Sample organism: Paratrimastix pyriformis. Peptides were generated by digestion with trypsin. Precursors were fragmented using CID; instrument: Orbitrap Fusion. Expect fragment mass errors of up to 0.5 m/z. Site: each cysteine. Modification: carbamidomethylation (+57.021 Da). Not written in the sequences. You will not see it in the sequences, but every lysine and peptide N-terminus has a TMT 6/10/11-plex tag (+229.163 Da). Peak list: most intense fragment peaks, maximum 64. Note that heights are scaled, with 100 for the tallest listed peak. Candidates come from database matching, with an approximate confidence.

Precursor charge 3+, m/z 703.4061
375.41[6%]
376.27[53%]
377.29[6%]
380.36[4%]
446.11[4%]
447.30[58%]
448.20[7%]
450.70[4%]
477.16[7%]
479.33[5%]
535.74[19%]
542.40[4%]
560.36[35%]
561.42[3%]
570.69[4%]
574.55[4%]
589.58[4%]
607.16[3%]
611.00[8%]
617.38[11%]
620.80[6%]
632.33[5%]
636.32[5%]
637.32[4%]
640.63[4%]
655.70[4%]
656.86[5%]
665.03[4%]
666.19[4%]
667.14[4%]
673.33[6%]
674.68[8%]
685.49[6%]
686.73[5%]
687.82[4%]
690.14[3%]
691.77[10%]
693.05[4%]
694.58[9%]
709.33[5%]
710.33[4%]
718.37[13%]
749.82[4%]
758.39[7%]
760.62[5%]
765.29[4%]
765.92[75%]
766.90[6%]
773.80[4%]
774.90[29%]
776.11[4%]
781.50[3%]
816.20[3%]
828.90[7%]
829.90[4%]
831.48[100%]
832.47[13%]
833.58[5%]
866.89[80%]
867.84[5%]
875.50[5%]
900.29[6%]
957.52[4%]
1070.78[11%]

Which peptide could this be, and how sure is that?
TIGDAAAAGIYDSLLAK
Certainty: 0.99

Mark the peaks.
376.27 [y1] | 377.29 [y1 isotope] | 447.30 [y2] | 448.20 [y2 isotope] | 535.74 [b10++] | 542.40 [y3-H2O] | 560.36 [y3] | 561.42 [y3 isotope] | 617.38 [b11++] | 674.68 [b12++] | 718.37 [b13++] | 758.39 [b6] | 765.92 [b14-H2O++] | 774.90 [b14++] | 831.48 [b15++] | 866.89 [b16++] | 875.50 [y6] | 957.52 [b9] | 1070.78 [b10]

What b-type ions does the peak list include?
b6, b9, b10, b11, b12, b13, b14, b15 and b16.

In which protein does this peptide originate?
CCT-theta (PAPYR_2880, A0ABQ8UNA1), residues 477 to 493.

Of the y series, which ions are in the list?
y1, y2, y3 and y6.